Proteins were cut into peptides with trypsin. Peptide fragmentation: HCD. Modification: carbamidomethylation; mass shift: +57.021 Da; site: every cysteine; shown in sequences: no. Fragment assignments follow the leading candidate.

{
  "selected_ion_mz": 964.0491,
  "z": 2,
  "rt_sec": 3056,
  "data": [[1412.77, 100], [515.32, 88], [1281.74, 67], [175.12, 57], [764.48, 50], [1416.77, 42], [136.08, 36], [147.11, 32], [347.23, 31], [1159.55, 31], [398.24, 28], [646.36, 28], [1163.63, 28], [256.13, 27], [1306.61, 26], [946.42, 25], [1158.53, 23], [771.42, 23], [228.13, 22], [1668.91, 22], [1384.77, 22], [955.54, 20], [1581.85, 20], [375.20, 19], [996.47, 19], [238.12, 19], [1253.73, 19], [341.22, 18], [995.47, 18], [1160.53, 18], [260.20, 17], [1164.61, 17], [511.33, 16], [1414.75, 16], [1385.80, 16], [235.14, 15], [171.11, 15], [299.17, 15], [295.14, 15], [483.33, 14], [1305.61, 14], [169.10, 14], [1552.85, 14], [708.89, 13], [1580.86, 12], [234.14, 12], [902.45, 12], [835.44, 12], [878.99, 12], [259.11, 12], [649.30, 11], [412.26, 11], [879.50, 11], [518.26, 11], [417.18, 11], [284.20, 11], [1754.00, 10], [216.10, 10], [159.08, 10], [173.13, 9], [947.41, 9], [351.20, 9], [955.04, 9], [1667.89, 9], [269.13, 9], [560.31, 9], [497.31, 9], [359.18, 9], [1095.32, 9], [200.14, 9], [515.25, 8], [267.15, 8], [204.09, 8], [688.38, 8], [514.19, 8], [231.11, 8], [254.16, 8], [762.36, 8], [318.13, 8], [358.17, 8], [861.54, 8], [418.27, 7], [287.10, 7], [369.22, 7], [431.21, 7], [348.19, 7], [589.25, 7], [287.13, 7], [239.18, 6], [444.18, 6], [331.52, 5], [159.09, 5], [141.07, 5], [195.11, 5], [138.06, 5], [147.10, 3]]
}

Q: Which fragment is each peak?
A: 147.11 -> y1, 171.11 -> b2, 238.12 -> internal-PAS-H2O, 256.13 -> internal-PAS, 260.20 -> y2, 284.20 -> b3, 299.17 -> internal-ALN, 341.22 -> internal-LNL, 347.23 -> y3, 369.22 -> internal-PASL, 398.24 -> b4, 412.26 -> internal-ALNL, 418.27 -> y4, 497.31 -> y5-H2O, 511.33 -> b5, 515.32 -> y5, 518.26 -> internal-PPPPE, 646.36 -> y6, 649.30 -> internal-PPPPEM, 708.89 -> y13^2, 764.48 -> b7, 861.54 -> b8, 878.99 -> y16^2, 955.04 -> p-H2O^2, 955.54 -> p-NH3^2, 1281.74 -> b12, 1412.77 -> b13, 1416.77 -> y13, 1580.86 -> b15, 1581.85 -> b15 M+1, 1667.89 -> b16

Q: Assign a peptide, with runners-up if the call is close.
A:
1. VALNLPRPPPPEMPASLK	99%

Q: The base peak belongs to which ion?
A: m/z 1412.77 is assigned as b13, that is, the first 13 residues (VALNLPRPPPPEM), charge 1+.

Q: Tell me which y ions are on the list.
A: y1, y2, y3, y4, y5, y6, y13 and y16.

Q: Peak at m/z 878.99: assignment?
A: The peak at m/z 878.99 belongs to y16^2, i.e. the last 16 residues (LNLPRPPPPEMPASLK), charge 2+.